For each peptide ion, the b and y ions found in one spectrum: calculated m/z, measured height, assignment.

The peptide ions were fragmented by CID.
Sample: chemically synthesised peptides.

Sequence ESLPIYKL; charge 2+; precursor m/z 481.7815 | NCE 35
217.082 2 b2
260.197 79 y2
317.202 100 y5(2+)
330.166 5 b3
373.744 12 y6(2+)
416.234 8 b7(2+)
417.260 2 y7(2+)
423.260 59 y3
536.344 16 y4
540.303 1 b5
633.397 94 y5
703.366 3 b6
746.481 6 y6
831.461 3 b7

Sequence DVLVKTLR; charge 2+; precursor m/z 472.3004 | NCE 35
175.119 5 y1
215.103 34 b2
259.176 4 y4(2+)
288.203 4 y2
308.711 7 y5(2+)
328.187 41 b3
365.253 100 y6(2+)
389.251 33 y3
414.787 55 y7(2+)
427.255 10 b4
517.346 89 y4
616.414 71 y5
656.398 2 b6
729.498 38 y6
769.482 1 b7

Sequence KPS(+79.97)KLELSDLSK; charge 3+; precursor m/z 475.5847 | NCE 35
147.113 8 y1
197.080 2 b3(2+)
226.155 42 b2
231.632 1 y4(2+)
234.145 10 y2
261.128 2 b4(2+)
275.148 3 y5(2+)
317.670 2 b5(2+)
331.690 6 y6(2+)
347.229 70 y3
382.191 19 b6(2+)
393.153 1 b3
396.211 2 y7(2+)
438.733 25 b7(2+)
452.753 16 y8(2+)
462.256 17 y4
482.249 12 b8(2+)
516.800 19 y9(2+)
521.248 9 b4
539.763 44 b9(2+)
549.288 63 y5
596.305 6 b10(2+)
600.300 100 y10(2+)
634.332 4 b5
639.821 7 b11(2+)
648.826 18 y11(2+)
662.372 53 y6
763.375 5 b6
791.415 16 y7
876.459 1 b7
904.499 3 y8

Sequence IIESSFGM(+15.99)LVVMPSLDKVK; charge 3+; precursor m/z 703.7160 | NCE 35
227.175 3 b2
356.218 1 b3
677.350 2 b6
689.419 1 y6
716.899 5 y13(2+)
786.472 1 y7
790.433 9 y14(2+)
833.949 8 y15(2+)
877.465 23 y16(2+)
917.512 1 y8
941.986 100 y17(2+)
998.528 6 y18(2+)

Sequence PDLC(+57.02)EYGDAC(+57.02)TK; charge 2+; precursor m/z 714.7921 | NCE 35
213.087 15 b2
248.160 6 y2
326.171 22 b3
408.191 13 y3
472.195 4 y8(2+)
479.228 60 y4
486.202 23 b4
552.210 6 y9(2+)
594.255 28 y5
608.752 13 y10(2+)
615.244 37 b5
651.277 96 y6
666.266 2 y11(2+)
778.308 31 b6
814.340 100 y7
835.329 6 b7
943.383 80 y8
950.356 51 b8
1021.393 11 b9
1103.413 70 y9
1181.424 6 b10
1216.497 43 y10
1282.471 7 b11
1331.524 16 y11

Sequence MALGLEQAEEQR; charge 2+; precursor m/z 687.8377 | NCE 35
203.085 3 b2
303.178 15 y2
316.169 10 b3
373.190 12 b4
432.220 28 y3
486.274 16 b5
501.746 6 y8(2+)
530.257 5 y9(2+)
561.263 37 y4
586.799 100 y10(2+)
615.317 18 b6
622.318 11 y11(2+)
632.300 43 y5
743.376 23 b7
760.358 47 y6
814.413 20 b8
889.401 86 y7
943.455 19 b9
1002.485 17 y8
1059.506 55 y9
1072.498 10 b10
1172.591 8 y10
1200.557 8 b11
1243.628 1 y11